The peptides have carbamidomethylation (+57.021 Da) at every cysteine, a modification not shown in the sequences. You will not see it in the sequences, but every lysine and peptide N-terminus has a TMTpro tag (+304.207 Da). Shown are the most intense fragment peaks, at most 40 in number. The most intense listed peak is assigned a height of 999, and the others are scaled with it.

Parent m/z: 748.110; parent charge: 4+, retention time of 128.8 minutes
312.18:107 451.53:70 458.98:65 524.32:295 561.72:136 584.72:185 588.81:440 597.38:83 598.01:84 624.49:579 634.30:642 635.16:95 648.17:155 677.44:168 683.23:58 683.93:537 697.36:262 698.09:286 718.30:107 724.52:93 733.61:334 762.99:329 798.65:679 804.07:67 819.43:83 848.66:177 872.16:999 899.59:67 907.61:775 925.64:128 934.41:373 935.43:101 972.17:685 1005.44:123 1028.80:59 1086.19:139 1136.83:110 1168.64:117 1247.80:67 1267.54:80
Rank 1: SYYTDLEAFAMVTAGLCHDIDHR (99%)
Chemical formula: C125[13C]7H198N32[15N]2O41S2; Calculated monoisotopic mass: 2988.4071 Da; Bonds covered: 13 of 22; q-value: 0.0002; Protein match: Rod cGMP-specific 3',5'-cyclic phosphodiesterase subunit beta (Pde6b, P23440); Observed mass: 2988.411 Da; Order not fixed by the main ion series: S1-Y3, G15-D21, H22-R23
What each peak is: y15++ (872.16); y16++ (907.61); y17++ (972.17); y14++ (798.65); b8++ (624.49); b7++ (588.81); b5 or b14++ (934.41); y13++ (762.99); b6++ or y8-H2O++ (524.32); y12++ (697.36); b12++ (848.66); y11++ (648.17); y19++ (1086.19); y9++ (561.72); b14-H2O++ (925.64); y20++ (1136.83); b3 (718.30); y2 (312.18); y19+++ (724.52); y10++ (597.38); b4 (819.43); b8 (1247.80); y18++ (1028.80)

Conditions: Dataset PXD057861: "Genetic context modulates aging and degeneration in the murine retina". Sample: Mus musculus. Proteomics part of a multi-omics study of retinal aging across nine genetically diverse mouse strains (C57BL/6J, 129S1/SvImJ, NZO/HlLtJ, WSB/EiJ, CAST/EiJ, PWK/PhJ, NOD/ShiLtJ, A/J, BALB/cJ) at 4, 12 and 18+ months in both sexes. Retinal samples were randomized into TMTpro 16-plex multiplexes with a pooled carrier channel, so each run mixes strains and ages. Conditions of this sample: material: retina; mixed conditions: nine mouse strains at 4, 12 and 18 months, both sexes, plus pooled carrier channel. Digestion was done with trypsin. MS2 spectra: CID, acquired on Orbitrap Eclipse. The fragment scans are low resolution (about ±0.5 m/z).